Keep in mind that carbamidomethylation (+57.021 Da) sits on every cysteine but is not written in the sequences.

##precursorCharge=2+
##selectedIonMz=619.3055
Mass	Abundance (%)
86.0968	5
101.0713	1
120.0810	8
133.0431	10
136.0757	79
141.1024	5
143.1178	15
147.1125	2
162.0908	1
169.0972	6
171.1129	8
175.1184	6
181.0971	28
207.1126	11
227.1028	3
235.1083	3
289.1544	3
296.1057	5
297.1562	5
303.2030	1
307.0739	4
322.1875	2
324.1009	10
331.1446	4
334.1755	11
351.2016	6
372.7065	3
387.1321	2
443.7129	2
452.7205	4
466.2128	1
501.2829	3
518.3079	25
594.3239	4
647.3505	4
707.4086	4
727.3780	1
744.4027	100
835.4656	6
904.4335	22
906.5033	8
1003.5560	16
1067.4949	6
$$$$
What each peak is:
L/I immonium: 86.0968
F immonium: 120.0810
C(cam) immonium: 133.0431
Y immonium: 136.0757
a2: 143.1178
b2: 171.1129
y1: 175.1184
int. PE: 227.1028
int. YC-CO: 296.1057
y2: 322.1875
int. YC: 324.1009
b3: 334.1755
y6++: 372.7065
int. CPE: 387.1321
y7-H2O++: 443.7129
y7++: 452.7205
y4-NH3: 501.2829
y4: 518.3079
y5: 647.3505
y6-NH3: 727.3780
y6: 744.4027
y7: 904.4335
y8: 1067.4949
Call: GLYCPEPVFR (99%)
Mods: only the fixed ones | Theoretical neutral mass: 1236.5961 Da | Precursor mass error: +0.3 ppm | Bonds covered: 7 of 9 | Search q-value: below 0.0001 | Precursor neutral mass: 1236.596 Da

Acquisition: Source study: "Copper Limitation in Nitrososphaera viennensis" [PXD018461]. Sample from Nitrososphaera viennensis EN76. Sample details: strain: EN76; material: cells; treatment: copper limitation (TETA chelator); time: 13 days; extract: TRIzol protein extract. Enzymatic digestion was performed using trypsin. Instrument of acquisition: Q Exactive Plus. The peak lists were processed by MaxQuant, which moves fragments of known charge to their 1+ m/z.